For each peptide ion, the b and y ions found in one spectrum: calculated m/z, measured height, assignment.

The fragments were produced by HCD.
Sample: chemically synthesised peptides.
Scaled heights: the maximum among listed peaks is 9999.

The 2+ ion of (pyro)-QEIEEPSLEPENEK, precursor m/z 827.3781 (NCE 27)
147.113 ... 300 y1
241.082 ... 600 b2
276.155 ... 100 y2
354.166 ... 2800 b3
390.198 ... 300 y3
483.209 ... 1899 b4
521.756 ... 2099 y9^2
586.278 ... 100 y10^2
612.251 ... 800 b5
616.294 ... 5600 y5
745.336 ... 1400 y6
796.336 ... 100 b7
858.420 ... 500 y7
945.452 ... 600 y8
1042.505 ... 9999 y9
1171.548 ... 700 y10
1300.590 ... 200 y11

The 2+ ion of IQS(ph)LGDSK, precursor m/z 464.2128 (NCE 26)
147.113 ... 700 y1
234.145 ... 8598 y2
242.150 ... 6298 b2
349.172 ... 600 y3
406.193 ... 2700 y4
407.671 ... 3899 y7^2
409.148 ... 800 b3
519.277 ... 1999 y5
686.276 ... 9999 y6
694.281 ... 1800 b6
814.334 ... 2400 y7

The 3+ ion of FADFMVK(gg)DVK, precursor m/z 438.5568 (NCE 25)
147.113 ... 3899 y1
219.113 ... 3601 b2
246.181 ... 6801 y2
334.140 ... 4899 b3
351.711 ... 800 y5^2
361.208 ... 2300 y3
417.231 ... 600 y6^2
481.208 ... 2300 b4
490.765 ... 1500 y7^2
548.279 ... 1100 y8^2
583.797 ... 900 y9^2
603.346 ... 9999 y4
612.249 ... 2600 b5
702.414 ... 6601 y5
711.317 ... 400 b6
833.455 ... 2700 y6
980.523 ... 300 y7

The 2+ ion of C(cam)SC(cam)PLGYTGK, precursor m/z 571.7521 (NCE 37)
147.113 ... 2800 y1
204.134 ... 3601 y2
248.070 ... 3899 b2
305.182 ... 5698 y3
368.205 ... 900 y7^2
408.101 ... 3200 b3
468.245 ... 1999 y4
525.267 ... 6401 y5
638.351 ... 2700 y6
735.404 ... 9999 y7
895.434 ... 2199 y8
982.466 ... 500 y9

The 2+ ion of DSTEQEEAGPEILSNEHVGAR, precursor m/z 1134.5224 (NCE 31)
175.119 ... 1600 y1
203.066 ... 500 b2
303.178 ... 4599 y3
402.246 ... 2700 y4
433.157 ... 1000 b4
539.305 ... 3000 y5
561.215 ... 1300 b5
661.347 ... 600 y12^2
668.347 ... 1400 y6
689.857 ... 500 y13^2
690.258 ... 2199 b6
725.376 ... 500 y14^2
782.390 ... 1500 y7
819.300 ... 800 b7
869.422 ... 5097 y8
890.337 ... 1300 b8
918.448 ... 500 y17^2
947.359 ... 600 b9
982.506 ... 5698 y9
1095.591 ... 1999 y10
1173.454 ... 500 b11
1224.633 ... 600 y11
1321.686 ... 6699 y12
1378.707 ... 9999 y13
1449.745 ... 5097 y14
1578.787 ... 1899 y15
1707.830 ... 900 y16

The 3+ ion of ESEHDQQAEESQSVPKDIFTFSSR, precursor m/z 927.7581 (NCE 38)
175.119 ... 1600 y1
217.082 ... 500 b2
262.151 ... 500 y2
346.124 ... 200 b3
349.183 ... 600 y3
427.667 ... 300 b7^2
463.186 ... 600 b8^2
483.183 ... 800 b4
496.251 ... 1000 y4
527.707 ... 400 b9^2
550.790 ... 500 y9^2
592.229 ... 100 b10^2
598.210 ... 1999 b5
599.317 ... 600 y10^2
726.269 ... 1999 b6
743.290 ... 900 b13^2
744.367 ... 3100 y6
854.328 ... 2199 b7
857.452 ... 5400 y7
925.365 ... 1899 b8
972.479 ... 4699 y8
1054.407 ... 1700 b9
1100.573 ... 1500 y9
1183.450 ... 900 b10
1197.626 ... 9999 y10
1270.482 ... 300 b11
1296.695 ... 600 y11
1383.727 ... 800 y12
1598.817 ... 200 y14